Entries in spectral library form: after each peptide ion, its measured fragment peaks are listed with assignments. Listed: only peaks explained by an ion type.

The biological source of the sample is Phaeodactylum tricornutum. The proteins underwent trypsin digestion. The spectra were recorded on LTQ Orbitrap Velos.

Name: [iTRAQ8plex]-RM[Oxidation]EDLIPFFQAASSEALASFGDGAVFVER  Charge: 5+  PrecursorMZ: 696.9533
```
pico 101.071 intens. 105 immonium Q;
pico 175.120 intens. 90 y1;
pico 245.128 intens. 98 int PF;
pico 276.135 intens. 119 int FQ;
pico 403.229 intens. 192 y3;
pico 483.249 intens. 124 b5 2+;
pico 520.252 intens. 109 int PFFQ;
pico 533.271 intens. 64 y4-NH3;
pico 539.796 intens. 863 b6 2+;
pico 550.299 intens. 581 y4;
pico 588.322 intens. 152 b7 2+;
pico 649.365 intens. 453 y5;
pico 661.853 intens. 999 b8 2+;
pico 735.392 intens. 324 b9 2+;
pico 777.425 intens. 272 y7;
pico 799.421 intens. 219 b10 2+;
pico 834.942 intens. 250 b11 2+;
pico 870.452 intens. 136 b12 2+;
pico 892.455 intens. 150 y8;
pico 913.971 intens. 77 b13 2+;
pico 931.461 intens. 72 y9-H2O;
pico 949.476 intens. 498 y9;
pico 1057.531 intens. 136 b16 2+;
pico 1058.042 intens. 248 b16 2+ isotope;
pico 1078.580 intens. 233 b6;
pico 1096.534 intens. 154 y10;
pico 1183.575 intens. 162 y11;
pico 1236.607 intens. 65 y12-H2O;
pico 1254.590 intens. 136 y12
```
Confidence in the match: 99%

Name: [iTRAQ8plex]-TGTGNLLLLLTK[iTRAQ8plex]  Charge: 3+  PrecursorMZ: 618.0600
```
pico 305.209 intens. 209 cleaved tag;
pico 451.317 intens. 608 y1;
pico 552.363 intens. 999 y2;
pico 665.446 intens. 708 y3;
pico 735.393 intens. 170 b5;
pico 778.532 intens. 374 y4;
pico 848.477 intens. 504 b6;
pico 891.612 intens. 253 y5;
pico 961.558 intens. 607 b7;
pico 1074.640 intens. 537 b8;
pico 1187.725 intens. 190 b9
```
Confidence in the match: 99%

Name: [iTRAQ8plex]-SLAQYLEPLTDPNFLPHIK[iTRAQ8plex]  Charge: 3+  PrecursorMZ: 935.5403
```
pico 136.076 intens. 191 immonium Y;
pico 183.149 intens. 69 int PL-CO;
pico 211.145 intens. 70 int PL;
pico 212.103 intens. 189 int PN;
pico 235.119 intens. 110 int PH;
pico 305.209 intens. 82 cleaved tag;
pico 312.191 intens. 60 int PLT;
pico 351.232 intens. 128 y3 2+;
pico 359.171 intens. 238 int PNF;
pico 392.242 intens. 88 b1;
pico 399.759 intens. 390 y4 2+;
pico 427.217 intens. 202 int PLTD;
pico 451.315 intens. 294 y1;
pico 505.324 intens. 95 b2;
pico 564.399 intens. 236 y2;
pico 576.363 intens. 178 b3;
pico 635.383 intens. 319 y8 2+;
pico 701.456 intens. 100 y3;
pico 704.420 intens. 320 b4;
pico 798.511 intens. 999 y4;
pico 848.489 intens. 77 y12 2+;
pico 867.485 intens. 377 b5;
pico 911.597 intens. 124 y5;
pico 980.566 intens. 228 b6;
pico 1058.666 intens. 56 y6;
pico 1109.610 intens. 783 b7;
pico 1269.754 intens. 234 y8;
pico 1319.741 intens. 105 b9;
pico 1535.827 intens. 204 b11
```
Confidence in the match: 90%

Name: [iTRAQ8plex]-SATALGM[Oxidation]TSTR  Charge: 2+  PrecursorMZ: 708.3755
```
pico 112.087 intens. 111 immonium R-NH3;
pico 175.119 intens. 752 y1;
pico 259.139 intens. 363 y2-NH3;
pico 276.167 intens. 149 y2;
pico 305.209 intens. 106 cleaved tag;
pico 346.168 intens. 143 y3-NH3;
pico 363.198 intens. 731 y3;
pico 392.242 intens. 491 b1;
pico 445.273 intens. 97 b2-H2O;
pico 447.219 intens. 290 y4-NH3;
pico 463.281 intens. 248 b2;
pico 464.244 intens. 264 y4;
pico 546.318 intens. 151 b3-H2O;
pico 564.328 intens. 240 b3;
pico 604.301 intens. 340 y6-CH4SO;
pico 617.347 intens. 127 b4-H2O;
pico 635.362 intens. 458 b4;
pico 676.375 intens. 999 p-CH4SO 2+;
pico 717.389 intens. 274 y7-CH4SO;
pico 720.451 intens. 105 a5;
pico 748.446 intens. 252 b5;
pico 788.421 intens. 312 y8-CH4SO;
pico 805.466 intens. 199 b6;
pico 889.473 intens. 438 y9-CH4SO;
pico 960.509 intens. 541 y10-CH4SO
```
Confidence in the match: 99%

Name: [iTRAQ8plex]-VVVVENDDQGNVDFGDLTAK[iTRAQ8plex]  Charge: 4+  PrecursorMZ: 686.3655
```
pico 102.055 intens. 72 immonium E;
pico 173.091 intens. 71 int TA;
pico 215.139 intens. 46 int LT;
pico 226.082 intens. 34 int EN-H2O;
pico 229.119 intens. 63 int VE;
pico 244.092 intens. 52 int EN;
pico 261.680 intens. 79 y2 2+;
pico 305.209 intens. 106 cleaved tag;
pico 312.202 intens. 93 y3 2+;
pico 320.124 intens. 126 int DFG;
pico 345.104 intens. 39 int NDD;
pico 368.743 intens. 47 y4 2+;
pico 404.278 intens. 368 b1;
pico 435.151 intens. 109 int DFGD;
pico 451.315 intens. 858 y1;
pico 474.143 intens. 35 int ENDD;
pico 503.347 intens. 650 b2;
pico 522.352 intens. 966 y2;
pico 574.421 intens. 43 a3;
pico 602.415 intens. 999 b3;
pico 623.399 intens. 959 y3;
pico 701.482 intens. 581 b4;
pico 736.485 intens. 145 y4;
pico 830.528 intens. 342 b5;
pico 851.498 intens. 62 y5;
pico 908.532 intens. 216 y6;
pico 944.571 intens. 74 b6;
pico 1055.609 intens. 61 y7;
pico 1059.603 intens. 67 b7;
pico 1170.634 intens. 87 y8;
pico 1174.618 intens. 111 b8;
pico 1269.677 intens. 35 y9;
pico 1302.677 intens. 53 b9;
pico 1359.709 intens. 35 b10
```
Confidence in the match: 99%

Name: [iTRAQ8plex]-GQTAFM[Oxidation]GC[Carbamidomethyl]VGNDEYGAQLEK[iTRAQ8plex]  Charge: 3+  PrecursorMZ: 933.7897
```
pico 101.071 intens. 88 immonium Q;
pico 133.043 intens. 165 immonium C(cam);
pico 136.075 intens. 186 immonium Y;
pico 200.104 intens. 93 int AQ;
pico 218.059 intens. 84 int GC[Carbamidomethyl];
pico 230.077 intens. 71 int ND;
pico 245.076 intens. 146 int DE;
pico 257.126 intens. 85 int GAQ;
pico 287.100 intens. 140 int GND;
pico 305.210 intens. 271 cleaved tag;
pico 359.118 intens. 84 int NDE;
pico 362.233 intens. 121 b1;
pico 386.167 intens. 76 int VGND;
pico 402.250 intens. 83 y4-H2O 2+;
pico 416.143 intens. 109 int GNDE;
pico 420.189 intens. 89 int YGAQ;
pico 451.317 intens. 858 y1;
pico 490.289 intens. 379 b2;
pico 562.347 intens. 178 y2-H2O;
pico 580.358 intens. 850 y2;
pico 591.346 intens. 248 b3;
pico 662.376 intens. 776 b4;
pico 693.442 intens. 883 y3;
pico 803.493 intens. 73 y4-H2O;
pico 804.476 intens. 178 y4-NH3;
pico 809.442 intens. 792 b5;
pico 821.503 intens. 437 y4;
pico 892.547 intens. 238 y5;
pico 949.562 intens. 999 y6;
pico 956.479 intens. 510 b6;
pico 1013.501 intens. 301 b7;
pico 1109.532 intens. 105 b8-CH4SO;
pico 1112.622 intens. 487 y7;
pico 1145.528 intens. 76 a8;
pico 1173.526 intens. 512 b8;
pico 1241.672 intens. 127 y8;
pico 1272.600 intens. 523 b9;
pico 1329.625 intens. 178 b10;
pico 1356.677 intens. 149 y9;
pico 1443.654 intens. 129 b11;
pico 1527.760 intens. 205 y11;
pico 1687.712 intens. 88 b13
```
Confidence in the match: 99%